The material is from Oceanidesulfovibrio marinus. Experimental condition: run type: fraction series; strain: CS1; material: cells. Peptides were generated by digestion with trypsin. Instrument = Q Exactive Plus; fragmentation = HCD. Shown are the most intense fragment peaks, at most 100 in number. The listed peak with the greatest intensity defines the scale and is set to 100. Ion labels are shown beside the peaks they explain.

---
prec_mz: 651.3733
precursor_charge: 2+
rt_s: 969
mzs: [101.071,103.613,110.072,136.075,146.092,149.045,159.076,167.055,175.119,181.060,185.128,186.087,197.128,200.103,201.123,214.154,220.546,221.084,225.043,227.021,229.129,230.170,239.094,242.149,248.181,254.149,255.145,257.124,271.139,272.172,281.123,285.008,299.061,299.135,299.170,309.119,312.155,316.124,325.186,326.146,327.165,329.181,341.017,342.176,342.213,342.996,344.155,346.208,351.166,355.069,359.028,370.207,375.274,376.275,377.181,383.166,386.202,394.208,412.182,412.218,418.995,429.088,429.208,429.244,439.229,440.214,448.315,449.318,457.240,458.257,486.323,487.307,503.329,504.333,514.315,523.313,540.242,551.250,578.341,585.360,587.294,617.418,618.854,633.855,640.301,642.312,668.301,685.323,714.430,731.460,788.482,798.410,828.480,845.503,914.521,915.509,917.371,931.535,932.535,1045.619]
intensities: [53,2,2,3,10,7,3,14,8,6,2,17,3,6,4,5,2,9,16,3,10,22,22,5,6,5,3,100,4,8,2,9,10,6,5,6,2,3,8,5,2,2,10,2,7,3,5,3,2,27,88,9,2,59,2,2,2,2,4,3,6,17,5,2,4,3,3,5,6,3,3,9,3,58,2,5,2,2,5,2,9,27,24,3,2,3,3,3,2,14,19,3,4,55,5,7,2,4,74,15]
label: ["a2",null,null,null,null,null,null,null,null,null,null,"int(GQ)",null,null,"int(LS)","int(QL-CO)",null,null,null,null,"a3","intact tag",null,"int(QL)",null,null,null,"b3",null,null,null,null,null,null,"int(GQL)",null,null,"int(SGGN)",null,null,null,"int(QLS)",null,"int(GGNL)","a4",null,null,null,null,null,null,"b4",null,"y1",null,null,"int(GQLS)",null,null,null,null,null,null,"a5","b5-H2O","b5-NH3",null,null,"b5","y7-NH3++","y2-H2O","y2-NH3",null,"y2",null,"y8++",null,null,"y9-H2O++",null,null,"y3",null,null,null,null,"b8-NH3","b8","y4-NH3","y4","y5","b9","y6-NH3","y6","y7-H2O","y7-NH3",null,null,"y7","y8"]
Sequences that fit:
1. AGQLSGGNLQK(+229.16)	99%
Mods: a TMT 6/10/11-plex tag on K11 | Chemical formula: C52[13C]4H97N16[15N]O18 | Calculated mass: 1300.7302 Da | Precursor error: +1.4 ppm